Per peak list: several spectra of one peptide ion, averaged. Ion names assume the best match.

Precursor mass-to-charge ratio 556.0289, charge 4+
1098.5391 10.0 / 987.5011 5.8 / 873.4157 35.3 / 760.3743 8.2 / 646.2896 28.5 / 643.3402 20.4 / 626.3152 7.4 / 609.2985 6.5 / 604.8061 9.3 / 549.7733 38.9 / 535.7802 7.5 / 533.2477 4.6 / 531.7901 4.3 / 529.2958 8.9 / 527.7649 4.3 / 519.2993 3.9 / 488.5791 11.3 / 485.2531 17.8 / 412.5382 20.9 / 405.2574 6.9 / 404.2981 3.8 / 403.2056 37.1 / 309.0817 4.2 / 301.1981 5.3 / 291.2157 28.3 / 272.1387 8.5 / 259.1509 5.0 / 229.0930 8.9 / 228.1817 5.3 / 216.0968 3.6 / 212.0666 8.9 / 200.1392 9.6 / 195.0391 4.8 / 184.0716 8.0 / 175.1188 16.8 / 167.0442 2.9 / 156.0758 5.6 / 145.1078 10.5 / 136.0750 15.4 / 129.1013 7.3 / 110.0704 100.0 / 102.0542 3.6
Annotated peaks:
102.0542,E immonium
110.0704,H immonium
145.1078,whole tag
175.1188,y1
229.0930,internal-NN
272.1387,y2-NH3
403.2056,y3
412.5382,b9³⁺
485.2531,b7²⁺
529.2958,b3
549.7733,b8²⁺
609.2985,b9-H2O²⁺
626.3152,b4-NH3
643.3402,b4
646.2896,y5
873.4157,y7
1098.5391,b8
Proposed peptides:
1. (itraq4)-RNNNPTQEHININENNR	99%
Intensity explained: 67%

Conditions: Material from Plasmodium falciparum was analysed. Fragmentation | HCD.